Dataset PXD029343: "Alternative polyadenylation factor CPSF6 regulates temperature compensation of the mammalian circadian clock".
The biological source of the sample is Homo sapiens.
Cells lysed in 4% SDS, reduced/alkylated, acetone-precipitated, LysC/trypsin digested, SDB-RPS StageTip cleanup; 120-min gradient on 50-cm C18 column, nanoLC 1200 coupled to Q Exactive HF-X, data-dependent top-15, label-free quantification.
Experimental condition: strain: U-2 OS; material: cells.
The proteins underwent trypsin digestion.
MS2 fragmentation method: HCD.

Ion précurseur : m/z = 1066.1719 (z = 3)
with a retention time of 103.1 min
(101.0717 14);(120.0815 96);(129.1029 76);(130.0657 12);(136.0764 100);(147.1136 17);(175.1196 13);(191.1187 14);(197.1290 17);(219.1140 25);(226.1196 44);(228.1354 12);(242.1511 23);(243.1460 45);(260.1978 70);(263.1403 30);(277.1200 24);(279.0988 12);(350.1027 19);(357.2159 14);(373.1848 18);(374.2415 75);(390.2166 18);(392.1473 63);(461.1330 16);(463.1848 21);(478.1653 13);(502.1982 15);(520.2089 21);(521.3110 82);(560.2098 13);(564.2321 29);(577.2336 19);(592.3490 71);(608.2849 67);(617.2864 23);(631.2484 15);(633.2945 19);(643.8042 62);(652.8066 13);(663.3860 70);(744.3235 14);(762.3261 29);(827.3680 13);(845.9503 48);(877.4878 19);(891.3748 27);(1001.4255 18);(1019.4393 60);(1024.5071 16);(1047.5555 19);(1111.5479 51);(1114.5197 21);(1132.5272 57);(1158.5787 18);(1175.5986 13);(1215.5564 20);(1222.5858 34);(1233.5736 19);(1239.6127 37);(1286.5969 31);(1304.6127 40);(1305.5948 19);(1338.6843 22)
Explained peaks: 260.1978 -> y(2)+ +KI, 374.2415 -> y(3)+ +N, 521.3110 -> y(4)+ +F, 592.3490 -> y(5)+ +A, 663.3860 -> y(6)+ +A, 877.4878 -> y(8)+ +DV, 1024.5071 -> y(9)+ +M(ox), 1111.5479 -> y(10)+ +S, 1239.6127 -> y(11)+ +Q, 1338.6843 -> y(12)+ +V, 520.2089 -> b(5)+, 633.2945 -> b(6)+ +L, 891.3748 -> b(8)+ +EE, 1019.4393 -> b(9)+ +Q, 1132.5272 -> b(10)+ +I, 1233.5736 -> b(11)+ +T, 1304.6127 -> b(12)+ +A, 357.2159 -> y(3)-NH3+, 1047.5555 -> y(10)-CH4SO+, 1222.5858 -> y(11)-NH3+, 502.1982 -> b(5)-H2O+, 744.3235 -> b(7)-H2O+, 1001.4255 -> b(9)-H2O+, 1114.5197 -> b(10)-H2O+, 1215.5564 -> b(11)-H2O+, 1286.5969 -> b(12)-H2O+, 129.1029 -> a(2)+, 191.1187 -> internal AF-CO, 219.1140 -> internal AF, 228.1354 -> internal VQ, 242.1511 -> internal QI, 243.1460 -> internal NK, 263.1403 -> internal YV, 277.1200 -> internal FE, 279.0988 -> internal DY, 350.1027 -> internal SM(ox)D, 390.2166 -> internal FNK, 392.1473 -> internal FED, 463.1848 -> internal AFED, 478.1653 -> internal QSM(ox)D, 101.0717 -> Q immonium, 120.0815 -> F immonium, 136.0764 -> Y immonium
Ranking:
1. VGTDM(ox)LEEQITAFEDYVQSM(ox)DVAAFNKI, 99%
Molecular formula: C139H214N32O50S2
Matched intensity: 75%
Source protein: Elongation factor 1-beta (EEF1B2, P24534)
Location: 198-225
Neutral mass: 3195.494 Da
Order taken from the database: V1-M5, F13-Y16, D21-V22, K27-I28